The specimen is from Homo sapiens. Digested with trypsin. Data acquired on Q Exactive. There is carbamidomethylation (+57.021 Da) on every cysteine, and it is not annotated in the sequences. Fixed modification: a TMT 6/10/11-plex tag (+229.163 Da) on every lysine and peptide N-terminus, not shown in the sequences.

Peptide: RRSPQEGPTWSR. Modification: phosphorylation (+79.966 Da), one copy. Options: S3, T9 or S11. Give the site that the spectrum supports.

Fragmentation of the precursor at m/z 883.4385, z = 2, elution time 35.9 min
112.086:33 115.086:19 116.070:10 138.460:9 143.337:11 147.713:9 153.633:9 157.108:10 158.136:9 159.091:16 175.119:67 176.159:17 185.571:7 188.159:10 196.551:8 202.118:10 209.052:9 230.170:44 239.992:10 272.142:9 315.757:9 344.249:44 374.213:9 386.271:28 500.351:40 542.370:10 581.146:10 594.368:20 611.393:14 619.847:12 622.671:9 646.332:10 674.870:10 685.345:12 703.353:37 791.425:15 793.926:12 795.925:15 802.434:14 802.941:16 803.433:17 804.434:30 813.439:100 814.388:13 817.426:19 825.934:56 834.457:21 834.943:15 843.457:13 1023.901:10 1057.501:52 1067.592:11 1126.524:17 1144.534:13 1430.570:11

The site of modification is S3; the peptide is RRS(ph)PQEGPTWSR. Looking at y5 at 646.332, y6 at 703.353 and y9 at 1057.501, the match is with S3, not with T9. Putting the modification on S3 matches y5 at 646.332, y6 at 703.353 and y9 at 1057.501; putting it on S11 does not.

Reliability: very high
Interpreted peaks: y1 +R 175.119, y5 646.332, y6 +G 703.353, y9 +PQE 1057.501, b1 +R 386.271, b2 +R 542.370, y1-H2O 157.108, y6-H2O 685.345, y7-H2O 814.388, y10-H3PO4 1126.524, b3-H3PO4 611.393, precursor-H3PO4 2+ 834.457, R-NH3 immonium 112.086, W immonium 159.091, cleaved tag 230.170